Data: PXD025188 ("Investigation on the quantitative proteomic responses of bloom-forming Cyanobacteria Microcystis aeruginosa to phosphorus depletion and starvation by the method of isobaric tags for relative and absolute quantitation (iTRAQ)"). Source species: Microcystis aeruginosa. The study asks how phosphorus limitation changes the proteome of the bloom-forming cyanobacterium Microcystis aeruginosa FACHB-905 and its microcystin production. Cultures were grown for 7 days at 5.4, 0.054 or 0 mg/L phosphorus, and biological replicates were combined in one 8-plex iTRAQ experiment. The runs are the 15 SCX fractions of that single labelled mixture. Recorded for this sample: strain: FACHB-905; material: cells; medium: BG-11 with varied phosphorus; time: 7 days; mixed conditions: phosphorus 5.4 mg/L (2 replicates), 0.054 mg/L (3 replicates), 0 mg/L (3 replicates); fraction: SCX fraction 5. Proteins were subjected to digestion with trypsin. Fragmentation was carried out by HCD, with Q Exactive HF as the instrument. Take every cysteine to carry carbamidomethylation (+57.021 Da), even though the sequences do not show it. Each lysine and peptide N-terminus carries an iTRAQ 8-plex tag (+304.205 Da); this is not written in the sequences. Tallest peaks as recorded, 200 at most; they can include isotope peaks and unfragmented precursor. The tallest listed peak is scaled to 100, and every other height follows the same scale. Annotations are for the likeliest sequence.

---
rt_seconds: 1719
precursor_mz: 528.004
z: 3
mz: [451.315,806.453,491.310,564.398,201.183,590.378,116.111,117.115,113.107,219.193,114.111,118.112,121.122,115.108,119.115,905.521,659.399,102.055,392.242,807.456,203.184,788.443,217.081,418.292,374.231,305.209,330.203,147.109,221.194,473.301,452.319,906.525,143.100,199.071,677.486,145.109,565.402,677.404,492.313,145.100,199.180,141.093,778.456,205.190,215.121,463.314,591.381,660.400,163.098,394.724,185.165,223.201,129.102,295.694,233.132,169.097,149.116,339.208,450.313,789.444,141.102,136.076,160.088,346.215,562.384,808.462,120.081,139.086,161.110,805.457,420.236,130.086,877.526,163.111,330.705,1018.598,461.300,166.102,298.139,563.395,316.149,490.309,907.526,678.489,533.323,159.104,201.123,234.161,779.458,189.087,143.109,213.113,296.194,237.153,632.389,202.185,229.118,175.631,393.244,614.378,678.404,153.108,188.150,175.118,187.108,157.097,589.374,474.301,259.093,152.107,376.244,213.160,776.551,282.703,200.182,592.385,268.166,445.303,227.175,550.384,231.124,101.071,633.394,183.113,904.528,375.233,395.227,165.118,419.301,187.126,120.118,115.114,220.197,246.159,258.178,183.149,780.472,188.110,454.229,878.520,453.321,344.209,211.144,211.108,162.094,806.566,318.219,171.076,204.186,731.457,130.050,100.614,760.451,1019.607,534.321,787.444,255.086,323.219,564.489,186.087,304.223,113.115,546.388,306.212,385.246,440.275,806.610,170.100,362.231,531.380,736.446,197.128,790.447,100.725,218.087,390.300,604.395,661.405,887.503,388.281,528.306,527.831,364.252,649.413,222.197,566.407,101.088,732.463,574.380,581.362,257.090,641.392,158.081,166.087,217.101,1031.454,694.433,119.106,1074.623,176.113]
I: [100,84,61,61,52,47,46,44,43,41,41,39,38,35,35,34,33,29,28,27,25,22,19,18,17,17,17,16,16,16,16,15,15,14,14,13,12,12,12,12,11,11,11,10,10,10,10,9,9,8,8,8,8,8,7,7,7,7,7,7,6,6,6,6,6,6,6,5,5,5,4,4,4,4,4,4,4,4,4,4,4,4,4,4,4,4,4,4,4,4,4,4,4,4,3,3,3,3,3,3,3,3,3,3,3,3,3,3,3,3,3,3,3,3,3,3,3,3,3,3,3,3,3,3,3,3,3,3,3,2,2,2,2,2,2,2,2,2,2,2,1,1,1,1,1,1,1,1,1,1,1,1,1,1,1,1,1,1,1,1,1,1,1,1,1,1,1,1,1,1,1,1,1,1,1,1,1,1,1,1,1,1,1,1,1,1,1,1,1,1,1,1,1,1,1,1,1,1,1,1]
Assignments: 451.315 (y1) | 564.398 (y2) | 282.703 (y2++) | 677.486 (y3) | 776.551 (y4) | 392.242 (b1) | 491.310 (b2) | 590.378 (b3) | 677.404 (b4) | 806.453 (b5) | 905.521 (b6) | 1018.598 (b7) | 546.388 (y2-H2O) | 473.301 (b2-H2O) | 659.399 (b4-H2O) | 788.443 (b5-H2O) | 887.503 (b6-H2O) | 364.252 (a1) | 463.314 (a2) | 562.384 (a3) | 649.413 (a4) | 778.456 (a5) | 877.526 (a6) | 169.097 (VS-H2O internal) | 185.165 (VI-CO internal) | 187.108 (VS internal) | 189.087 (SQ[Deamidated]-CO internal) | 199.071 (SQ[Deamidated]-H2O internal) | 199.180 (IL-CO internal) | 201.123 (Q[Deamidated]V-CO internal) | 213.160 (VI internal) | 217.081 (SQ[Deamidated] internal) | 227.175 (IL internal) | 229.118 (Q[Deamidated]V internal) | 298.139 (VSQ[Deamidated]-H2O internal) | 316.149 (VSQ[Deamidated] internal) | 305.209 (cleaved tag) | 113.107 (tag reporter) | 113.115 (tag reporter) | 114.111 (tag reporter) | 115.108 (tag reporter) | 115.114 (tag reporter) | 116.111 (tag reporter) | 117.115 (tag reporter) | 118.112 (tag reporter) | 119.106 (tag reporter) | 119.115 (tag reporter) | 120.118 (tag reporter) | 121.122 (tag reporter) | 170.100 (VS-H2O internal isotope) | 200.182 (IL-CO internal isotope) | 218.087 (SQ[Deamidated] internal isotope) | 306.212 (cleaved tag isotope) | 393.244 (b1 isotope) | 452.319 (y1 isotope) | 453.321 (y1 2nd isotope) | 474.301 (b2-H2O isotope) | 492.313 (b2 isotope) | 565.402 (y2 isotope) | 566.407 (y2 2nd isotope) | 591.381 (b3 isotope) | 592.385 (b3 2nd isotope) | 660.400 (b4-H2O isotope) | 661.405 (b4-H2O 2nd isotope) | 678.404 (b4 isotope) | 678.489 (y3 isotope) | 779.458 (a5 isotope) | 789.444 (b5-H2O isotope) | 790.447 (b5-H2O 2nd isotope) | 807.456 (b5 isotope) | 808.462 (b5 2nd isotope) | 906.525 (b6 isotope) | 907.526 (b6 2nd isotope) | 1019.607 (b7 isotope)
Assignment: SVVSQ[Deamidated]VILK (99%)
Mods: deamidation on Q5
Chemical formula: C58[13C]14H128N16[15N]2O20
Share of listed intensity explained: 65%
Bonds covered: 8 of 8
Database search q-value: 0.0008
Source protein: Allophycocyanin-B (apcD, B0JUJ7)
Protein positions: 2-10
Protein's organism: Microcystis aeruginosa
Observed mass: 1580.990 Da